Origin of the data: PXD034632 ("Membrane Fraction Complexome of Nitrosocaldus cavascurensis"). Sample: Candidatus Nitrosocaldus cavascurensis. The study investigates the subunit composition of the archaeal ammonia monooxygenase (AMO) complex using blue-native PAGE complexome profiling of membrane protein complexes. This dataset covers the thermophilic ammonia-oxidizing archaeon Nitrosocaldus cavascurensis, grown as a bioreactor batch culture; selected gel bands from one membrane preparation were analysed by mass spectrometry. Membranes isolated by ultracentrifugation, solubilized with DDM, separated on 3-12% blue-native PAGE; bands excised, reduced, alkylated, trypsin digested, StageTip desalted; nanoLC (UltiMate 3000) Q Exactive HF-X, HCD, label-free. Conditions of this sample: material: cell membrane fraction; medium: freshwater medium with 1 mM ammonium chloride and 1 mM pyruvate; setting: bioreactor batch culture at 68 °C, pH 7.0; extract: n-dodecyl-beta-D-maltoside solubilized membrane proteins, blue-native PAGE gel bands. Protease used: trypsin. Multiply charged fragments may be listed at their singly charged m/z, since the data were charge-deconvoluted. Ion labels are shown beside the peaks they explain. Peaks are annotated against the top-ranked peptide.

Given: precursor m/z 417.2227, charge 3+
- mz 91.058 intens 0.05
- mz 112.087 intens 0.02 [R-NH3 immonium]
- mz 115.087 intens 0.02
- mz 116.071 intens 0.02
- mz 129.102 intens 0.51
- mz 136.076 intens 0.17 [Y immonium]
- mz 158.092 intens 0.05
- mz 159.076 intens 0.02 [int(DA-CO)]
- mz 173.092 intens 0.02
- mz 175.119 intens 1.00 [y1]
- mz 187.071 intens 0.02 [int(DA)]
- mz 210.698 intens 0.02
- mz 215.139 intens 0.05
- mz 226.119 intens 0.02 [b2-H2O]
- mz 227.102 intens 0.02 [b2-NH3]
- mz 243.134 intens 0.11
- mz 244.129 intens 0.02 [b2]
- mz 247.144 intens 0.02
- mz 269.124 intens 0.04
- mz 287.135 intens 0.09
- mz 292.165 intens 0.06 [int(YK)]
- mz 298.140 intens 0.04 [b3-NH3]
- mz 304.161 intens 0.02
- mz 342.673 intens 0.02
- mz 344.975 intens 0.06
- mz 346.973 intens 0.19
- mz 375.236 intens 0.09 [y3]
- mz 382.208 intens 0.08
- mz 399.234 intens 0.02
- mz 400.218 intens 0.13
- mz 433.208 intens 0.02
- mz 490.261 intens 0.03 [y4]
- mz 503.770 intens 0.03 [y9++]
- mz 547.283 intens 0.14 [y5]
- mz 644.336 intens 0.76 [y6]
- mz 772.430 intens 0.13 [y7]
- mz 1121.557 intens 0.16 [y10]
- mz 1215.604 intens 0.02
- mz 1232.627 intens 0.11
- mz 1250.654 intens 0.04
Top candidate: KDAYKPGDSIR
Estimated probability: 99%
PTMs: none
Elemental formula: C54H88N16O18
Mass error: +0.0 ppm
Cleavages seen: 8 of 10
Taxon: Candidatus Nitrosocaldus
Cleavage: one end was not made by the enzyme
Order not fixed by the main ion series: A3-Y4, S9-I10